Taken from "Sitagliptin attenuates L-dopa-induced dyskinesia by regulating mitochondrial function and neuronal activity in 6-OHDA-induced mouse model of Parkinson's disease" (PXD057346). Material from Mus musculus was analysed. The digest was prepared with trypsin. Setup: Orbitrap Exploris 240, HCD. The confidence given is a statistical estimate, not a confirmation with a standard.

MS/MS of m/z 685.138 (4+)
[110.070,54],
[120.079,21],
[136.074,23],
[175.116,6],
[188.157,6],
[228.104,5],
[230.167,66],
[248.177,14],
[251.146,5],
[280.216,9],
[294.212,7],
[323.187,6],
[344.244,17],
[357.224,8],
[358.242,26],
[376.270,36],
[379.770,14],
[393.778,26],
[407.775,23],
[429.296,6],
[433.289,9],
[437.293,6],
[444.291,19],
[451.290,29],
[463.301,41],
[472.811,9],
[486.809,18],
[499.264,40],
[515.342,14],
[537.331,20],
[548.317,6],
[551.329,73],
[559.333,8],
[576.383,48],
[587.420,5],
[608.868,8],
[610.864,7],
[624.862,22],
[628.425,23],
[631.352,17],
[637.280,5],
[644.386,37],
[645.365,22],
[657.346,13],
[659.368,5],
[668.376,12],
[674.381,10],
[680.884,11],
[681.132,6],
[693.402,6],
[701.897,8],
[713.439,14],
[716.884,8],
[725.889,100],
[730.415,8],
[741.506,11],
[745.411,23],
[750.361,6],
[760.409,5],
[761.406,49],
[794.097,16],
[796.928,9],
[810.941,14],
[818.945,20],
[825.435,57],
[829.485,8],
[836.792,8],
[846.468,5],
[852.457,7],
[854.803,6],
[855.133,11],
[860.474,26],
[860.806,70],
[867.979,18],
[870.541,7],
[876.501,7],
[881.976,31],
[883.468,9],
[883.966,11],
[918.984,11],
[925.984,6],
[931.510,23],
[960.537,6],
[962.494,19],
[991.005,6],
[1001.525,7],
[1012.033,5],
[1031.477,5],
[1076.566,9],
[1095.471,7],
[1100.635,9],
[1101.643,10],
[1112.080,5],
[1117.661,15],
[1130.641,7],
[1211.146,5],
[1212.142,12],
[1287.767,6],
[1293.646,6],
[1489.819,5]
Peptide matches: {"[TMT6plex]-K[TMT6plex]QVSAEFSDAVTEEILRK[TMT6plex]": "confident, 99%"}
Formula: C113[13C]12H208N27[15N]3O37
Theoretical neutral mass: 2736.5630 Da
Backbone bonds with an ion: 14 of 17
Taxon: Mus musculus
Observed mass: 2736.523 Da
Order not shown by the fragments: T12-E13, I15-R17
Annotation: 120.079 [immonium F], 230.167 [cleaved tag], 294.212 [b1++], 358.242 [b2++], 376.270 [y1], 379.770 [y4++], 407.775 [b3++], 444.291 [y5++], 451.290 [b4++], 486.809 [b5++], 515.342 [y2-NH3], 551.329 [b6++], 559.333 [y7++], 587.420 [b1], 608.868 [y8++], 624.862 [b7++], 628.425 [y3-NH3], 644.386 [y9++], 659.368 [b8-H2O++], 668.376 [b8++], 680.884 [prec-NH3++++], 681.132 [prec-NH3++++ isotope], 701.897 [y10++], 716.884 [b9-H2O++], 725.889 [b9++], 741.506 [y4-NH3], 745.411 [y11++], 761.406 [b10++], 810.941 [b11++], 818.945 [y12++], 852.457 [b12-H2O++], 870.541 [y5-NH3], 883.468 [y13++], 883.966 [y13++ isotope], 918.984 [y14++], 925.984 [b13++], 962.494 [y15++], 1012.033 [y16++], 1100.635 [y7-NH3], 1101.643 [b6], 1117.661 [y7], 1287.767 [y9], 1489.819 [y11]